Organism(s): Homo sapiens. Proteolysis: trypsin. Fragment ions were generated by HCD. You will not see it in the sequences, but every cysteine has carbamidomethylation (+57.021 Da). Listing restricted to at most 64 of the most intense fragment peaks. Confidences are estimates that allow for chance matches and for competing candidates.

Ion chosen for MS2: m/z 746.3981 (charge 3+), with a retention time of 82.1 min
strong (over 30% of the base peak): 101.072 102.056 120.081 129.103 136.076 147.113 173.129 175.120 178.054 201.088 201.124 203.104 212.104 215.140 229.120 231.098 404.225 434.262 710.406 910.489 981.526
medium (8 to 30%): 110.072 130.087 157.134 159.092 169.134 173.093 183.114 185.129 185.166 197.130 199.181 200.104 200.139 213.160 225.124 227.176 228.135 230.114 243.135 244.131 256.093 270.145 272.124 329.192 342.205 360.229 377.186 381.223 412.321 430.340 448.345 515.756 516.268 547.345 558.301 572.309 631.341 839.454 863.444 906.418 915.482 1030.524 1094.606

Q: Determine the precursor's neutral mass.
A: That works out to 2236.172 Da: (m/z − 1.00728) × 3.

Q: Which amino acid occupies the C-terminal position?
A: K, that is, lysine.

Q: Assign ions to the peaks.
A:
m/z 147.113: y1
m/z 434.262: y4
m/z 547.345: y5
m/z 710.406: y6
m/z 839.454: y7
m/z 910.489: y8
m/z 981.526: y9
m/z 1094.606: y10
m/z 231.098: b2
m/z 915.482: b8
m/z 515.756: b9++
m/z 129.103: y1-H2O
m/z 130.087: y1-NH3
m/z 203.104: a2
m/z 272.124: int(AAE)
m/z 342.205: int(IDI)
m/z 102.056: E immonium
m/z 136.076: Y immonium

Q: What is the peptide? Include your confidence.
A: {"TEDKKAEIDILAAEYISTVK": "90%"}

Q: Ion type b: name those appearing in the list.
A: b2, b8 and b9.

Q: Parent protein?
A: Inhibitor of growth protein 5 (ING5, Q8WYH8), residues 35 to 54.

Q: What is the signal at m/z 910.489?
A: m/z 910.489 is identified as y8, representing the last 8 residues (AEYISTVK), charge 1+.

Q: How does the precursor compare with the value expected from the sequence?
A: The calculated m/z is 746.4019, so the error is -5.1 ppm.